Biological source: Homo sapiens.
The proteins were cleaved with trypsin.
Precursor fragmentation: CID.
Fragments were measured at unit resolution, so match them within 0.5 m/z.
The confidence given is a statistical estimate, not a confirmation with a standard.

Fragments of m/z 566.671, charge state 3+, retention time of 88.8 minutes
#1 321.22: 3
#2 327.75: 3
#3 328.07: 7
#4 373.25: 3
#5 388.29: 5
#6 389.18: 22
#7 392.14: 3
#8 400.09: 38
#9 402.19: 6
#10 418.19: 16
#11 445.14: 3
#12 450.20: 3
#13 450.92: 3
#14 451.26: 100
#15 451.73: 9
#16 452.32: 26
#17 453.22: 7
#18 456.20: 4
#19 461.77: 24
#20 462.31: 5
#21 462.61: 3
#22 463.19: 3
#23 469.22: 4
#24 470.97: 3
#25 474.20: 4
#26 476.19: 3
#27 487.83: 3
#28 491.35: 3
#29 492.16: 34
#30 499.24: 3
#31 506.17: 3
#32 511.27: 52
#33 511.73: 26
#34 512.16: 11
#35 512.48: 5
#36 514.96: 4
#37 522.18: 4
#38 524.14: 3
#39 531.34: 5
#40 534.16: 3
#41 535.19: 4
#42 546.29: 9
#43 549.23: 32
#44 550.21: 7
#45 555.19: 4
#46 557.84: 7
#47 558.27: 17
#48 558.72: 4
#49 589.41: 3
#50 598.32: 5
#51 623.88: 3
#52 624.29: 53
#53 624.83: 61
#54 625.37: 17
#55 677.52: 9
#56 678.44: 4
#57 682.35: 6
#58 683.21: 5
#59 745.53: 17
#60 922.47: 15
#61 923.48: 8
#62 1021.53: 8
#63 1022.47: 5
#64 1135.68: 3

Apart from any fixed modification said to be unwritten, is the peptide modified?
Yes, the following: a TMTpro tag on the N-terminus and a TMTpro tag on K9.

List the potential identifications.
(+304.21)-VMEEEVLIK(+304.21)
Probability: 98%

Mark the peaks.
mz,ion
451.26,y1
677.52,y3
389.18,y4^2
922.47,b5
461.77,b5^2
1021.53,b6
511.27,b6^2
624.83,b8^2
678.44,y3 13C
923.48,b5 13C
1022.47,b6 13C